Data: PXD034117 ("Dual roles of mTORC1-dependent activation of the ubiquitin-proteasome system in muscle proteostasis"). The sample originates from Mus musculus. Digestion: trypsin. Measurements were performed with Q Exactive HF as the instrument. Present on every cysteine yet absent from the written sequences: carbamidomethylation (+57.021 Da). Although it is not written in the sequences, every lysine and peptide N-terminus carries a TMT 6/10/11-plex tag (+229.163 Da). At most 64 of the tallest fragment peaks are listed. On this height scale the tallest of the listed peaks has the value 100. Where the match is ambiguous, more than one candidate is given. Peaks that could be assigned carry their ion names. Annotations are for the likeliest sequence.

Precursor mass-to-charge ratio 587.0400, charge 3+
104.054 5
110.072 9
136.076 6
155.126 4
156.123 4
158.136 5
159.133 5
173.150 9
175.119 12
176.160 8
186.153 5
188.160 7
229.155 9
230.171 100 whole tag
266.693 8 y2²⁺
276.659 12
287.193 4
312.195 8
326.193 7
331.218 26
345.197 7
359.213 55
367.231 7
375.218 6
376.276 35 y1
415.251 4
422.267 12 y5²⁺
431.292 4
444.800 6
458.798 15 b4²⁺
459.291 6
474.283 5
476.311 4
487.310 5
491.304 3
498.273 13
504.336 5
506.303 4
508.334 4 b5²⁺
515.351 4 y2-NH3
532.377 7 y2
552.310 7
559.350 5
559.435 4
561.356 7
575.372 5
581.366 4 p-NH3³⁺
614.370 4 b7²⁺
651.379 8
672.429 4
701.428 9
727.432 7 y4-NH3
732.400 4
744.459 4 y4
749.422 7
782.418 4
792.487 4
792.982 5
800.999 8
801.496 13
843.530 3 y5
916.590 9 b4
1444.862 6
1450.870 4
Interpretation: SKLEVPDRK (98%)
Monoisotopic mass: 1758.0972 Da | Precursor mass error: +0.5 ppm | Share of listed intensity explained: 36% | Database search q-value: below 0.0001 | From protein: Cardiomyopathy-associated protein 5 (Cmya5, Q70KF4) | Location: 2682-2690 | Organism: Mus musculus | Observed mass: 1758.098 Da | Residues the ladder does not order: S1-E4, P6-D7